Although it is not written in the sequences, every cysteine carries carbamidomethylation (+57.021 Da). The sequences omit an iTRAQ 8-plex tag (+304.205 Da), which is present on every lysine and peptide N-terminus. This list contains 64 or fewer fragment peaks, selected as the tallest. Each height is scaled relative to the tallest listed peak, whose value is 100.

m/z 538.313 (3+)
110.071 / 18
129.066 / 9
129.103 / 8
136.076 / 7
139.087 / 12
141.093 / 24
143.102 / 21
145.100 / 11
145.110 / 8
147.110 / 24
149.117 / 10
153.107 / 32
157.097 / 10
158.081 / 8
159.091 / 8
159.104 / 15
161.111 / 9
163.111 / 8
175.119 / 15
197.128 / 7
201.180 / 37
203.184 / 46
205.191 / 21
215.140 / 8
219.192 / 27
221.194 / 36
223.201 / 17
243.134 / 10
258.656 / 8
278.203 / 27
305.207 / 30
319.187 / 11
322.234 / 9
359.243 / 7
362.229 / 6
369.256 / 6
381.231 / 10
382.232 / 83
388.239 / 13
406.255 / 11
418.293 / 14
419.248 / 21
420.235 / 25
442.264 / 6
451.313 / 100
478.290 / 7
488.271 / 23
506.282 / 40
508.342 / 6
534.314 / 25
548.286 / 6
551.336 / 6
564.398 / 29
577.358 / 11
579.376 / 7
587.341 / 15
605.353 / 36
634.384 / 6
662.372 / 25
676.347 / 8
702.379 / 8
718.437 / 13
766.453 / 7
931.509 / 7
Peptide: NSVIESDLK
ID confidence: 99%
Modified residues: only the fixed ones
Calculated monoisotopic mass: 1611.9293 Da
Intensity explained: 29%
Bond coverage: 7 of 8
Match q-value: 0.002
Measured neutral mass: 1611.917 Da
Peak identities: cleaved tag = 305.21, b(1) = 419.25, y(1) = 451.31, a(2) = 478.29, b(2)-H2O = 488.27, b(2) = 506.28, y(2) = 564.40, a(3) = 577.36, b(3)-H2O = 587.34, b(3) = 605.35, b(4) = 718.44, y(4) = 766.45

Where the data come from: Organism(s): Sus scrofa domesticus. Experimental condition: run type: fraction series; strain: Duroc x Landrace x Large White crossbred; material: longissimus dorsi skeletal muscle; multiplexed diets: control (1.31% lysine), lysine deficiency (0.83% lysine), lysine rescue, pooled reference; fraction: 8. Digested with trypsin. The peptide ions were fragmented by HCD; the mass spectrometer was Orbitrap Fusion.